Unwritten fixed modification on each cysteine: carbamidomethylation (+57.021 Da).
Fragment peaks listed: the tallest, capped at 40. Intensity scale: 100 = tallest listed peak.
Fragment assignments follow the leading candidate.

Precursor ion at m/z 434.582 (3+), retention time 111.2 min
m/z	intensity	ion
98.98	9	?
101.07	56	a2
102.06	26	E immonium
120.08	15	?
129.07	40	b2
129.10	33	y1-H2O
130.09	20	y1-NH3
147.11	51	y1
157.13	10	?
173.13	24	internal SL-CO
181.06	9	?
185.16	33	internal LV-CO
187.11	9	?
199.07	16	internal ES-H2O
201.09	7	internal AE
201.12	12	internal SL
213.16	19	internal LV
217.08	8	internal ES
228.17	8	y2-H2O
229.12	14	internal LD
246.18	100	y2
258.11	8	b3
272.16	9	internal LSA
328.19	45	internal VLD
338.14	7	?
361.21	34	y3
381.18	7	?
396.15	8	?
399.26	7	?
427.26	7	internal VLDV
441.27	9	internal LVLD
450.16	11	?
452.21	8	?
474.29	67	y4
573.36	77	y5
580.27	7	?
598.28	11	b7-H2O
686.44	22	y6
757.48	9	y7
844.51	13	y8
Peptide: GAESLSALVLDVK, firm
Formula: C57H100N14O20
Monoisotopic mass: 1300.7238 Da
Share of listed intensity explained: 88%
Bond coverage: 10 of 12
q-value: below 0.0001

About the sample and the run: The origin of the sample is Dicentrarchus labrax. Sample details: material: liver; time: 85 days of feeding. The peptides come from proteins digested with trypsin. Spectrometer: Q Exactive.